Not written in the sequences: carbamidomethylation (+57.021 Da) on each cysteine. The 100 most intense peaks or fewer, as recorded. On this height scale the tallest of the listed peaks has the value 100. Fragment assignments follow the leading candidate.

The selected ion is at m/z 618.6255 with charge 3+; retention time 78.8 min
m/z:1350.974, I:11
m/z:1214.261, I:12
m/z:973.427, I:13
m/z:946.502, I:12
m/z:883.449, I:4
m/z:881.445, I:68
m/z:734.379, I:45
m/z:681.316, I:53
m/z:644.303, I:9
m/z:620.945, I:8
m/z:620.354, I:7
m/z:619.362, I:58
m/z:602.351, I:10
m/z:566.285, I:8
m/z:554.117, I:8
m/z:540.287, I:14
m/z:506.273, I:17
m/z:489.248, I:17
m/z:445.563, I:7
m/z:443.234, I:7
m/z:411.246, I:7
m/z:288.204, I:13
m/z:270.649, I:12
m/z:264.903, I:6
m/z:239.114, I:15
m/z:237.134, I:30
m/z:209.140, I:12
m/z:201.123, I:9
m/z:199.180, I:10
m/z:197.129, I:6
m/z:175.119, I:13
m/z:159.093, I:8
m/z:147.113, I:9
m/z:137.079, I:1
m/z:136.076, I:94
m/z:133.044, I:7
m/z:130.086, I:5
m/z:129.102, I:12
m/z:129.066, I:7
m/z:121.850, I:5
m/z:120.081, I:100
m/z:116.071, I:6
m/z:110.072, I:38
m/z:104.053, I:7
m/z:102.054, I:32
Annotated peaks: y1 +R (175.12), y2 +I (288.20), y3 +W(diox) (506.27), y5 +DI (734.38), y6 +F (881.45), b2 +HV (237.13), b5 +TID (566.29), b6 +D (681.32), b8 +YE (973.43), y3-NH3 (489.25), a2 (209.14), int(VT) (201.12), Imm-E (102.05), Imm-H (110.07), Imm-F (120.08), Imm-Y (136.08), Imm-W (159.09), Imm-Y isotope (137.08)
Assignment: HVTIDDYEFDIW(diox)IR
ID confidence: probable
Mods: dioxidation on W12
Explained intensity: 67%
Protein: MIP05510p (CG12973, Q9VP43)
Location: 1275-1288
Species: Drosophila melanogaster
Observed mass: 1852.855 Da

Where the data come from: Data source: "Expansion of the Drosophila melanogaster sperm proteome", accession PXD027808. The biological source of the sample is Drosophila melanogaster. Experimental condition: strain: w1118; material: sperm from seminal vesicles; time: 7 days old; medium: cornmeal medium. Proteolysis: trypsin. Run on Q Exactive.